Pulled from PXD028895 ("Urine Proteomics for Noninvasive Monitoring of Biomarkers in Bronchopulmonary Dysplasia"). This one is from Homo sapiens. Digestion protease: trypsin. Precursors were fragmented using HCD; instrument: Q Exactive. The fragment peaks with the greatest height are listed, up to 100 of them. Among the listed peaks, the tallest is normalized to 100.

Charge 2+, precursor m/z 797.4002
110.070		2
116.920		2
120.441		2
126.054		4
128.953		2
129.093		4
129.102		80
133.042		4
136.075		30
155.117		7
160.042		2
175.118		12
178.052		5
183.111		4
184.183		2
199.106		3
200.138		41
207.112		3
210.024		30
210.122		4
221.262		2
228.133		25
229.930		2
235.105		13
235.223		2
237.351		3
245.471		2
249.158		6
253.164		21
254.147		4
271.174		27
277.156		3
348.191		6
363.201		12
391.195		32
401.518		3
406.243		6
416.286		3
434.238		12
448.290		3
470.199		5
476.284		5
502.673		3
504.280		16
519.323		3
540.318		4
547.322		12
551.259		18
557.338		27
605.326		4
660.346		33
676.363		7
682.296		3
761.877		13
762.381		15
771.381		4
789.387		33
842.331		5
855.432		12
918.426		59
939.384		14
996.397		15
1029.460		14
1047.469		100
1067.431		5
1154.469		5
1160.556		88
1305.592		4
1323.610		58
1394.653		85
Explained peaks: 175.118 = y1+ +R | 557.338 = y5+ | 660.346 = y6+ +C | 789.387 = y7+ +E | 918.426 = y8+ +E | 1047.469 = y9+ +E | 1160.556 = y10+ +L | 1323.610 = y11+ +Y | 1394.653 = y12+ +A | 761.877 = y13++ +K | 200.138 = b2+ +AK | 271.174 = b3+ +A | 434.238 = b4+ +Y | 547.322 = b5+ +L | 676.363 = b6+ +E | 771.381 = y7-H2O+ | 1029.460 = y9-H2O+ | 183.111 = b2-NH3+ | 253.164 = b3-H2O+ | 254.147 = b3-NH3+ | 406.243 = a4+ | 519.323 = a5+ | 207.112 = internal-AY-CO | 235.105 = internal-AY | 348.191 = internal-AYL | 363.201 = internal-KAY | 476.284 = internal-KAYL | 136.075 = Y immonium | 762.381 = y13++ iso1
What it could be:
- AKAYLEEECPATLR (prob. 0.99)
Monoisotopic mass: 1592.7868 Da | Explained intensity: 68% | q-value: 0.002 | Protein match: Zinc-alpha-2-glycoprotein (AZGP1, P25311) | Position in protein: 178-191 | Stretches of unproven order: P10-L13